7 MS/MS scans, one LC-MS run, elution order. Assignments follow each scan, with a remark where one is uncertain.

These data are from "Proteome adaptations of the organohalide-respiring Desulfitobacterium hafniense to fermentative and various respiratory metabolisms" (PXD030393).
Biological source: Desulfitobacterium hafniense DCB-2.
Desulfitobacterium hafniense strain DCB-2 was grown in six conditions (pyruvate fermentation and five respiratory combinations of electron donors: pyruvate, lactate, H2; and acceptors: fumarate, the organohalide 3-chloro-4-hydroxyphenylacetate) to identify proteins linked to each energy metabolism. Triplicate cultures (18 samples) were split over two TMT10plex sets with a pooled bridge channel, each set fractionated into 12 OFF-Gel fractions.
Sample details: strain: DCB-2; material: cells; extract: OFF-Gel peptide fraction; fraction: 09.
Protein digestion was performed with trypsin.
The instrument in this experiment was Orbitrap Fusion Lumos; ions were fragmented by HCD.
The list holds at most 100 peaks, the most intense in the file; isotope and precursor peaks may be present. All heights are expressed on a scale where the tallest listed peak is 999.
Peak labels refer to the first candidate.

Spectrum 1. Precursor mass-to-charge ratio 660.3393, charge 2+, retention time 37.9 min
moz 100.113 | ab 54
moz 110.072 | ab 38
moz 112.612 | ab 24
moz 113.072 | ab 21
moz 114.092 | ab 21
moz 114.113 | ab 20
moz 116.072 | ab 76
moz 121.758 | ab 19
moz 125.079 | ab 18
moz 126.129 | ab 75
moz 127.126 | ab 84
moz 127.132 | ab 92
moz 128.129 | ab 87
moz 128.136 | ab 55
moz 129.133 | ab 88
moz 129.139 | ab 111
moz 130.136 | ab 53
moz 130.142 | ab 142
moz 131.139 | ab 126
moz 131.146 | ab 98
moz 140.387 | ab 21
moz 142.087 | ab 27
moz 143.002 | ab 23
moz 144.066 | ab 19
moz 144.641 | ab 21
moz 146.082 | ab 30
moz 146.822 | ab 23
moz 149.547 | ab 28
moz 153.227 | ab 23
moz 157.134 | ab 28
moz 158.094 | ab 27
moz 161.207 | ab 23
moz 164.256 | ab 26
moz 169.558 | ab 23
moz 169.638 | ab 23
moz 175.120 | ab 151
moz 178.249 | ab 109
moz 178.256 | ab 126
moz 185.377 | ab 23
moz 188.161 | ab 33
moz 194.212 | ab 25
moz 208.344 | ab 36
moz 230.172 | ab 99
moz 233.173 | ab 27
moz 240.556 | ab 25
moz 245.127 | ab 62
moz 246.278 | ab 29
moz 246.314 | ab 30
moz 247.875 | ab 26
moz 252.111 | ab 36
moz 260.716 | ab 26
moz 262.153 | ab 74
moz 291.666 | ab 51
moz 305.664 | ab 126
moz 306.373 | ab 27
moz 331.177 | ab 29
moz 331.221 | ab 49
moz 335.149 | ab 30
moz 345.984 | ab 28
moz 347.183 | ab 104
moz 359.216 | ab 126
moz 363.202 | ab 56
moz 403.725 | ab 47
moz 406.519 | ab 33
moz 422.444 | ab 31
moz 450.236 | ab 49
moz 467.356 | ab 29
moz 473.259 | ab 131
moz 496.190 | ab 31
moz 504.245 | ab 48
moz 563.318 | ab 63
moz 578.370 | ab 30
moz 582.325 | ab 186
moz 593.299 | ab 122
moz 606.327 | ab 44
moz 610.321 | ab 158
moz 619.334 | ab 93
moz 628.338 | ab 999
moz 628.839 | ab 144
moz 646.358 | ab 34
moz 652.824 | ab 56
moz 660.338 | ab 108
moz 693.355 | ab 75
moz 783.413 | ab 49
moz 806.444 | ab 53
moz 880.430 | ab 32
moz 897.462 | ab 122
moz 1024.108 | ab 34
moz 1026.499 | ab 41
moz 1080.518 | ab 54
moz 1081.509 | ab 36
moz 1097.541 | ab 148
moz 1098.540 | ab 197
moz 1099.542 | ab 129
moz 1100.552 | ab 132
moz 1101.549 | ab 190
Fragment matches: 175.120 is y1; 262.153 is y2; 363.202 is y3; 450.236 is y4; 563.318 is y5; 359.216 is b1; 473.259 is b2; 610.321 is b3; 158.094 is y1-NH3; 245.127 is y2-NH3; 646.358 is y6-CH4SO; 783.413 is y7-CH4SO; 897.462 is y8-CH4SO; 593.299 is b3-NH3; 693.355 is b4-CH4SO; 806.444 is b5-CH4SO; 331.221 is a1; 582.325 is a3; 628.338 is parent-CH4SO++; 660.338 is parent++; 110.072 is immonium H; 230.172 is intact tag; 126.129 is reporter; 127.126 is reporter; 127.132 is reporter; 128.129 is reporter; 128.136 is reporter; 129.133 is reporter; 129.139 is reporter; 130.136 is reporter; 130.142 is reporter; 131.139 is reporter; 131.146 is reporter; 628.839 is parent-CH4SO++ M+1
Proposed sequence: (+229.16)-ENHM(+15.99)LSTSR
Match probability: 0.99
Precursor error: +10.5 ppm | Order taken from the database: none

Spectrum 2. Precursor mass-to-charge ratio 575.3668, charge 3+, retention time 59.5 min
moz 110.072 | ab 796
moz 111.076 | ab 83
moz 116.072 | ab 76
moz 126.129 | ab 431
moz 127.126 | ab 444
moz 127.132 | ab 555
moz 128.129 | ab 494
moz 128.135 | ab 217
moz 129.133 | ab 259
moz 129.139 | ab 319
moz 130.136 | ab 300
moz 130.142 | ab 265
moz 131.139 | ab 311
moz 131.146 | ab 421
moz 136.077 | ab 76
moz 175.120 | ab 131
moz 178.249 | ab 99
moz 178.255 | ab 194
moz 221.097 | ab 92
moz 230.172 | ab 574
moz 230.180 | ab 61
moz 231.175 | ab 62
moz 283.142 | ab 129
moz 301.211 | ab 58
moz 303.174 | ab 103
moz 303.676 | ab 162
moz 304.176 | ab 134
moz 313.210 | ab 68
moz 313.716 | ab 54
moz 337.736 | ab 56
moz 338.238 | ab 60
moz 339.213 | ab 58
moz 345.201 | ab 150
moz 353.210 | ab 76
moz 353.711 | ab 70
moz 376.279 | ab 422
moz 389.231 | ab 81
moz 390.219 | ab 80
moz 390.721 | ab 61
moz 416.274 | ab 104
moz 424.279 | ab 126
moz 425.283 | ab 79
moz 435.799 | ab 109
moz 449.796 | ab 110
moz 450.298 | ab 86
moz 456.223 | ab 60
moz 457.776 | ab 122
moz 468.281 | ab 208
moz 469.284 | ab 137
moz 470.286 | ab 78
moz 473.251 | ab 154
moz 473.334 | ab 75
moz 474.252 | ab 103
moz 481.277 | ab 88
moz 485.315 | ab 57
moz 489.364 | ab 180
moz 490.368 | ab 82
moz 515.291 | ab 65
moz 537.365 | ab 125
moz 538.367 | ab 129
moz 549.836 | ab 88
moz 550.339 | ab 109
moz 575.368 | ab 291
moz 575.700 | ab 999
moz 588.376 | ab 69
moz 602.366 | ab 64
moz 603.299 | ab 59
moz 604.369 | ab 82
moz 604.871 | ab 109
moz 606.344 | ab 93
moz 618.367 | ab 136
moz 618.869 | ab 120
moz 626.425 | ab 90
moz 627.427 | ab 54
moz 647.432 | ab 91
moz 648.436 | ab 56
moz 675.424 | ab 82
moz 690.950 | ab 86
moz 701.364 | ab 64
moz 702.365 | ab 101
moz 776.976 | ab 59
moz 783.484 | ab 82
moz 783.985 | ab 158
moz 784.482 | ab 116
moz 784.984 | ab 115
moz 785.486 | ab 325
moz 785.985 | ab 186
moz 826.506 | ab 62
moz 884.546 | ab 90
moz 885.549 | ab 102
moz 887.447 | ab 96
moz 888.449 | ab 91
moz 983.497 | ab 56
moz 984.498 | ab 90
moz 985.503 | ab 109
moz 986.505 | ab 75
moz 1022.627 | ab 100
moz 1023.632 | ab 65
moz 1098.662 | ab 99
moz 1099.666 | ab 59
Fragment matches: -
Proposed sequence: no peptide assigned

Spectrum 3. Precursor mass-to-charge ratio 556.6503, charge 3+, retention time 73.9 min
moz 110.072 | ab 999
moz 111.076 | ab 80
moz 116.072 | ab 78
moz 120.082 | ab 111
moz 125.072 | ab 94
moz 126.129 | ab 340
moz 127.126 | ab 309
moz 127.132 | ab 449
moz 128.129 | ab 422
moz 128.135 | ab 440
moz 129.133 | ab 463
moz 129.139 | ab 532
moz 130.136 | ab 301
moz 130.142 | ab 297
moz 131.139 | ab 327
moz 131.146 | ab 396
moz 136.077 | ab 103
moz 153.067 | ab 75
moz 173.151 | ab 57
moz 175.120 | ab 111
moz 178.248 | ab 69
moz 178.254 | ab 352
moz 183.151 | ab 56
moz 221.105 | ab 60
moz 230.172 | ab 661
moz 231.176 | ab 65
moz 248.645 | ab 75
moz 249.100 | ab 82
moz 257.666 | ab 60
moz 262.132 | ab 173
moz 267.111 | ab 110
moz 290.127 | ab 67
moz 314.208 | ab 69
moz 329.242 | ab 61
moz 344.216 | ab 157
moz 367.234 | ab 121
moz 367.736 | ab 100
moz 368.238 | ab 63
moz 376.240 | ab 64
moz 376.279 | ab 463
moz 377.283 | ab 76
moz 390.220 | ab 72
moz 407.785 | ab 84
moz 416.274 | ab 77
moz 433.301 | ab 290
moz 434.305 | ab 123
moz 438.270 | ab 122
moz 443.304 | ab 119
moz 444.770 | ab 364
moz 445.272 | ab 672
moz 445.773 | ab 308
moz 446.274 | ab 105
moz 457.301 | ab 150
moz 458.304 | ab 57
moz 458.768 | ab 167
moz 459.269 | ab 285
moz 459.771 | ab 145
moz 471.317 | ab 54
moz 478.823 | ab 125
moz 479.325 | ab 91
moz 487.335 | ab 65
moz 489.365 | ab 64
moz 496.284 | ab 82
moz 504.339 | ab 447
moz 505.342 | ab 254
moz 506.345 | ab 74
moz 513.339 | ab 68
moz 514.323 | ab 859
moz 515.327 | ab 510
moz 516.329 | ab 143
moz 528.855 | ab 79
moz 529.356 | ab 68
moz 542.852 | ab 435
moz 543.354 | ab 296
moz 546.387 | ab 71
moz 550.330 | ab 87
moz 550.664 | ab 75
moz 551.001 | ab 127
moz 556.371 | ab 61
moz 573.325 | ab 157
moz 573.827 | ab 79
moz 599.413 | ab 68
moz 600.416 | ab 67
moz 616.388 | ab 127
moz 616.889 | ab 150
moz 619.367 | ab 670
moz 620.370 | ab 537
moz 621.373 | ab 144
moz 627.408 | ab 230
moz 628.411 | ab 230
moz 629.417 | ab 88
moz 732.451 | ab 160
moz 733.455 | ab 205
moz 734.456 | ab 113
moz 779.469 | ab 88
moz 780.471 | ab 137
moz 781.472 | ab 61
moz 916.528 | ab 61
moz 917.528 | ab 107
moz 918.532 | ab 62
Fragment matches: -
Proposed sequence: none found

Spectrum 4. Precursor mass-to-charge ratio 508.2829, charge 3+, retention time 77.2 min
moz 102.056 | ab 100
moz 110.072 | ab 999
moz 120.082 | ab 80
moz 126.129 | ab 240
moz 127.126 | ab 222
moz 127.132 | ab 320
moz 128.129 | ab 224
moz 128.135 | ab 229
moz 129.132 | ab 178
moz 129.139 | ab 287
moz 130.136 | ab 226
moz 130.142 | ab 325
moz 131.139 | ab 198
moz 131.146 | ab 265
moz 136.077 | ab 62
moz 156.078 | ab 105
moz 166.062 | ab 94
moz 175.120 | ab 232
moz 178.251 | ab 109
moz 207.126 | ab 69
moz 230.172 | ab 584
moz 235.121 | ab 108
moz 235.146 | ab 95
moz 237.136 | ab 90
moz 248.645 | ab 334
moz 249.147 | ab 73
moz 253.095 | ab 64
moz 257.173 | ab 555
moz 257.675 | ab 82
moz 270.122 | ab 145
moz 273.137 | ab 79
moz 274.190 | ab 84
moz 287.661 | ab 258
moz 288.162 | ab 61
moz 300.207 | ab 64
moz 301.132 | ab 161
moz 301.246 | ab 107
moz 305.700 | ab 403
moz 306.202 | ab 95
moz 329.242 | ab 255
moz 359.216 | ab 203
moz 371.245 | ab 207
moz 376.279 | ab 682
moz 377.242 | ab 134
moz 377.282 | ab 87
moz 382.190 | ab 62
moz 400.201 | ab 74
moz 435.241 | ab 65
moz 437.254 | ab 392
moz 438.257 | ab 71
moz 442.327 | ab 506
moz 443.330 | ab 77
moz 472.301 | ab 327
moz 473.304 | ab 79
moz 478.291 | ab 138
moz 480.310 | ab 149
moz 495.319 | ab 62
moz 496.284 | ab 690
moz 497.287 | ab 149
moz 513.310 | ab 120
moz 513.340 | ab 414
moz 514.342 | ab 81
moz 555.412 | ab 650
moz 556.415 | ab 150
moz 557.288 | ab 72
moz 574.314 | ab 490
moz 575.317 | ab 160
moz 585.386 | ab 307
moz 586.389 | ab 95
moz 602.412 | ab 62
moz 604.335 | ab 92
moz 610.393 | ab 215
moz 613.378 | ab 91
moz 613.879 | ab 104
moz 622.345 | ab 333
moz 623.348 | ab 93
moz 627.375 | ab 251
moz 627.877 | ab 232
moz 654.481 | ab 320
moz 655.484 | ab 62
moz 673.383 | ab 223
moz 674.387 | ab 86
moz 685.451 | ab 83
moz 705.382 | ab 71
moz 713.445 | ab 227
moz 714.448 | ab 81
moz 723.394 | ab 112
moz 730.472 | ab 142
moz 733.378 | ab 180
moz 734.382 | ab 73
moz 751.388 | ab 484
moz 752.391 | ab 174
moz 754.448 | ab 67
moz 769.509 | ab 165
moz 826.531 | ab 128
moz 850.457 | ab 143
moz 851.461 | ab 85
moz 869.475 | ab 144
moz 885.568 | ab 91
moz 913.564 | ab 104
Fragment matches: -
Proposed sequence: none found

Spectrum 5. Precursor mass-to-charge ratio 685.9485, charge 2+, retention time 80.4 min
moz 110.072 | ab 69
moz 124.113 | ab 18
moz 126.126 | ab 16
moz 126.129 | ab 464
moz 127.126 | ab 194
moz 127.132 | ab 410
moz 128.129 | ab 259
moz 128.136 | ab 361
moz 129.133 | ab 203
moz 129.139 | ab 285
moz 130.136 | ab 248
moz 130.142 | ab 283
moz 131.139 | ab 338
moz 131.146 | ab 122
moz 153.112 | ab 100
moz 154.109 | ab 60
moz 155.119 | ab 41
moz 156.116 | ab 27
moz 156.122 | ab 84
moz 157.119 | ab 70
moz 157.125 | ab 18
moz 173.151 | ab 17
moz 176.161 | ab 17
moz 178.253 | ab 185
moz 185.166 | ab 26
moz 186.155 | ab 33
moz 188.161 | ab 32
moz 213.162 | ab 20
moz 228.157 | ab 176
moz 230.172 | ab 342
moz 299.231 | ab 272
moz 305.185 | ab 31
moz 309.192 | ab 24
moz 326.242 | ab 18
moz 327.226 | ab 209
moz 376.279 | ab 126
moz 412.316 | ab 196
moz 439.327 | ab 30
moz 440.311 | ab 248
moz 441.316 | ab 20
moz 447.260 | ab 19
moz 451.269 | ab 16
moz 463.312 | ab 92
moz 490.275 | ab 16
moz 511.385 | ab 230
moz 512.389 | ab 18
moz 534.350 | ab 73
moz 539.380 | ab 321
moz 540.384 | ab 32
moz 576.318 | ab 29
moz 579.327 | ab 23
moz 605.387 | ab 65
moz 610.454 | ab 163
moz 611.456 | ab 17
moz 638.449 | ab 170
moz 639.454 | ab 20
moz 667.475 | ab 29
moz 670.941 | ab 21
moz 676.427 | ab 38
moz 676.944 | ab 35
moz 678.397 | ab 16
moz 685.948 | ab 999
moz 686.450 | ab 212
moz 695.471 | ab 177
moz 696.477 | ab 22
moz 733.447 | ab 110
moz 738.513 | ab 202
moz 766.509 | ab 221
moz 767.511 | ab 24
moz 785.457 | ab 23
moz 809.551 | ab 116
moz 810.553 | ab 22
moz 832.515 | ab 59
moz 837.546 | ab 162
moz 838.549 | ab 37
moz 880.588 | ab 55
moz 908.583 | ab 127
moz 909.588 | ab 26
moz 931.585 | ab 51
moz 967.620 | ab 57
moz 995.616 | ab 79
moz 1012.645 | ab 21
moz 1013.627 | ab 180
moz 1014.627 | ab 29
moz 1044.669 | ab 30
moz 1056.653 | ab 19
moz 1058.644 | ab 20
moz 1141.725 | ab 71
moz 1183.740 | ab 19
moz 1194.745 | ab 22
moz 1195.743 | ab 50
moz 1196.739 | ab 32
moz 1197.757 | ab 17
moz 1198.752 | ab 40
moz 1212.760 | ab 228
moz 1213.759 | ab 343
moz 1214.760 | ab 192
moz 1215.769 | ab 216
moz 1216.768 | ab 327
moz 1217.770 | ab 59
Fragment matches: -
Proposed sequence: none found

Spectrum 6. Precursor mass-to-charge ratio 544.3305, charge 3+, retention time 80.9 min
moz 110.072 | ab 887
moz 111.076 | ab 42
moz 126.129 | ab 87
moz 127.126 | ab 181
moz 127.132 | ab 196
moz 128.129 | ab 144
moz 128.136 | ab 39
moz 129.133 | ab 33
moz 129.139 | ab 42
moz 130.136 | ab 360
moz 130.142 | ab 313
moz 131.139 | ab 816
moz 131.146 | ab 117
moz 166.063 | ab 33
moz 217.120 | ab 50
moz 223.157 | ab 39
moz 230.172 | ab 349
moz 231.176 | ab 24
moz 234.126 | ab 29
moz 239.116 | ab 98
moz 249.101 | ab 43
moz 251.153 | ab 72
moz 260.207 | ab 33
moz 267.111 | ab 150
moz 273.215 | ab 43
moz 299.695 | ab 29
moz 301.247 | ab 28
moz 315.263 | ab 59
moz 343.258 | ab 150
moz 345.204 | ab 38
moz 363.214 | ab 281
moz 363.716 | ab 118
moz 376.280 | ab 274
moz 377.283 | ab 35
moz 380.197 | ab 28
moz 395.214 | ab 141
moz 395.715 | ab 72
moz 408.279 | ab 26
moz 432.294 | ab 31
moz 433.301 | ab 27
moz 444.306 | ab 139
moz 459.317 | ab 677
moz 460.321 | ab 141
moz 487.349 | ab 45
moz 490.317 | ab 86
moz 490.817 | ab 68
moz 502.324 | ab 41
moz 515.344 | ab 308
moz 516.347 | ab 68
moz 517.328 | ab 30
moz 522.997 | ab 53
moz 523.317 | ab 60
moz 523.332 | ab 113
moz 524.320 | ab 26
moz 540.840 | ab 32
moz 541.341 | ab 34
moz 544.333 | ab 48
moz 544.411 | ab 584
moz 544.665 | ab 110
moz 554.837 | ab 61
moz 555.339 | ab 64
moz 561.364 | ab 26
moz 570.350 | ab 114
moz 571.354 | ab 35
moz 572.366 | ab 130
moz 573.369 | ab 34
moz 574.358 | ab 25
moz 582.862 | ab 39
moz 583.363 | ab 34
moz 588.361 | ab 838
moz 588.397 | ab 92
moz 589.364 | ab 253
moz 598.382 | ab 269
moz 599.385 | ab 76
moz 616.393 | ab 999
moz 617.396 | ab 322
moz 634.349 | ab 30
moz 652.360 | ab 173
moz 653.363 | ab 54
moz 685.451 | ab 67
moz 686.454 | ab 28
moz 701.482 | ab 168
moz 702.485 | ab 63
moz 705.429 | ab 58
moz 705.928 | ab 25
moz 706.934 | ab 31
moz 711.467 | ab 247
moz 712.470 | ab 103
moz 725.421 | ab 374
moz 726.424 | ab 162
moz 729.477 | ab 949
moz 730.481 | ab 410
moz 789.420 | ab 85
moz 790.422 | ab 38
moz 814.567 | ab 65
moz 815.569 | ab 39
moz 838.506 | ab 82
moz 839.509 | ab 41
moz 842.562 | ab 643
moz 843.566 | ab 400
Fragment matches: 376.280 is y1; 523.317 is y2; 652.360 is y3; 789.420 is y4; 395.214 is y4++; 343.258 is b1; 444.306 is b2; 515.344 is b3; 616.393 is b4; 729.477 is b5; 842.562 is b6; 490.317 is b7++; 554.837 is b8++; 459.317 is y2-CH4SO; 588.361 is y3-CH4SO; 634.349 is y3-H2O; 725.421 is y4-CH4SO; 363.214 is y4-CH4SO++; 838.506 is y5-CH4SO; 598.382 is b4-H2O; 711.467 is b5-H2O; 315.263 is a1; 487.349 is a3; 588.397 is a4; 701.482 is a5; 814.567 is a6; 522.997 is parent-CH4SO+++; 544.333 is parent+++; 223.157 is internal LH-CO; 239.116 is internal HE-CO; 249.101 is internal HE-H2O; 251.153 is internal LH; 267.111 is internal HE; 380.197 is internal LHE; 110.072 is immonium H; 230.172 is intact tag; 126.129 is reporter; 127.126 is reporter; 127.132 is reporter; 128.129 is reporter; 128.136 is reporter; 129.133 is reporter; 129.139 is reporter; 130.136 is reporter; 130.142 is reporter; 131.139 is reporter; 131.146 is reporter; 111.076 is immonium H M+1; 231.176 is intact tag M+1; 363.716 is y4-CH4SO++ M+1; 377.283 is y1 M+1; 395.715 is y4++ M+1; 460.321 is y2-CH4SO M+1; 490.817 is b7++ M+1; 516.347 is b3 M+1; 524.320 is y2 M+1; 555.339 is b8++ M+1; 589.364 is y3-CH4SO M+1; 599.385 is b4-H2O M+1; 617.396 is b4 M+1; 653.363 is y3 M+1; 702.485 is a5 M+1; 712.470 is b5-H2O M+1; 726.424 is y4-CH4SO M+1; 730.481 is b5 M+1; 790.422 is y4 M+1; 815.569 is a6 M+1; 839.509 is y5-CH4SO M+1; 843.566 is b6 M+1
Proposed sequence: (+229.16)-LTATLLHEM(+15.99)K(+229.16)
Match probability: 0.99
Precursor error: +10.2 ppm | Order taken from the database: none

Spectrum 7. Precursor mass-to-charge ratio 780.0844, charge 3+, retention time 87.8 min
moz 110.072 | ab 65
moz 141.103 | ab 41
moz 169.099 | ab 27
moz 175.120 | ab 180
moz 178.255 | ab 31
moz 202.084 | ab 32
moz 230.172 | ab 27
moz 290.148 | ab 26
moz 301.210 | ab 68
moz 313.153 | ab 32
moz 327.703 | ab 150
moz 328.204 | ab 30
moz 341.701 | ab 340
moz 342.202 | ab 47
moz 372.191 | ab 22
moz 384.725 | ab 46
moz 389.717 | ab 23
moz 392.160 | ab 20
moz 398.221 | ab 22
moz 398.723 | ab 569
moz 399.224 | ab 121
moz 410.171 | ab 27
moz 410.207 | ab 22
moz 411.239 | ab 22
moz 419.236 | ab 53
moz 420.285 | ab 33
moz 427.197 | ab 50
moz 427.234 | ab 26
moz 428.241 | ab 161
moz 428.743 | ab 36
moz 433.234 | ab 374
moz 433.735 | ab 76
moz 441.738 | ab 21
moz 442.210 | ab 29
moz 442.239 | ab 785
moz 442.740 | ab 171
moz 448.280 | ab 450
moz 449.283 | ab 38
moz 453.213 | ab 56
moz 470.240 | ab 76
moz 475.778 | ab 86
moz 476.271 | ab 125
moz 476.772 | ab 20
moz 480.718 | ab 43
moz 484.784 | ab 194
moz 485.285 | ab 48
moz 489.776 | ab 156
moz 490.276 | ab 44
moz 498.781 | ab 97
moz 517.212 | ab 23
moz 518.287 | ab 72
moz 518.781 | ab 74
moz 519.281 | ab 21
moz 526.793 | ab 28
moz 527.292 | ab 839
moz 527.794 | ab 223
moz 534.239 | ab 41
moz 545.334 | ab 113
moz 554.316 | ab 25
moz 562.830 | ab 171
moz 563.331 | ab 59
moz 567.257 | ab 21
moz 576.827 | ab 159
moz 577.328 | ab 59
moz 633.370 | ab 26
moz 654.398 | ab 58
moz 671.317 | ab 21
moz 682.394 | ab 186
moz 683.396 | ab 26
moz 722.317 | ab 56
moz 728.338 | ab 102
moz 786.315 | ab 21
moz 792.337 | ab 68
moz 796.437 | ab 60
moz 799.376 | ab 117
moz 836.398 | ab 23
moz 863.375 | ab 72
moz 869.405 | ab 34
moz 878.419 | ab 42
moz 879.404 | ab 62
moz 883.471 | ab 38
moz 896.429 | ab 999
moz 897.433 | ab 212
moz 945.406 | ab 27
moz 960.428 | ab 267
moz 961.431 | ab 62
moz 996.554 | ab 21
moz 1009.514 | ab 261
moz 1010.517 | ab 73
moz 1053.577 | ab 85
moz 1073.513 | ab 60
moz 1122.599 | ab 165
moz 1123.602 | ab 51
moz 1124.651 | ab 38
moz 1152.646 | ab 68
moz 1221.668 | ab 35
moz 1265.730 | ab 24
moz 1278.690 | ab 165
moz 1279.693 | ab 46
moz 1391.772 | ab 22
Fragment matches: 175.120 is y1; 290.148 is y2; 534.239 is y4; 792.337 is y7; 863.375 is y8; 960.428 is y9; 480.718 is y9++; 1073.513 is y10; 301.210 is b1; 448.280 is b2; 545.334 is b3; 682.394 is b4; 341.701 is b4++; 796.437 is b5; 398.723 is b5++; 883.471 is b6; 442.239 is b6++; 996.554 is b7; 498.781 is b7++; 1053.577 is b8; 527.292 is b8++; 1152.646 is b9; 576.827 is b9++; 1265.730 is b10; 633.370 is b10++; 470.240 is y4-CH4SO; 517.212 is y4-NH3; 671.317 is y6-CH4SO; 728.338 is y7-CH4SO; 799.376 is y8-CH4SO; 896.429 is y9-CH4SO; 1009.514 is y10-CH4SO; 1122.599 is y11-CH4SO; 1221.668 is y12-CH4SO; 1278.690 is y13-CH4SO; 1391.772 is y14-CH4SO; 389.717 is b5-H2O++; 433.234 is b6-H2O++; 489.776 is b7-H2O++; 518.287 is b8-H2O++; 518.781 is b8-NH3++; 420.285 is a2; 654.398 is a4; 1124.651 is a9; 141.103 is internal PA-CO; 169.099 is internal PA; 202.084 is internal NS; 313.153 is internal PAGS; 372.191 is internal NSIG; 427.197 is internal PAGSN; 110.072 is immonium H; 230.172 is intact tag; 342.202 is b4++ M+1; 399.224 is b5++ M+1; 433.735 is b6-H2O++ M+1; 442.740 is b6++ M+1; 449.283 is b2 M+1; 490.276 is b7-H2O++ M+1; 519.281 is b8-NH3++ M+1; 527.794 is b8++ M+1; 577.328 is b9++ M+1; 683.396 is b4 M+1; 897.433 is y9-CH4SO M+1; 961.431 is y9 M+1; 1010.517 is y10-CH4SO M+1; 1123.602 is y11-CH4SO M+1; 1279.693 is y13-CH4SO M+1
Proposed sequence: (+229.16)-AFPHNSIGVILPAGSNPM(+15.99)DR
Match probability: 0.99
Precursor error: +9.0 ppm | Order taken from the database: G14-N16, P17-M18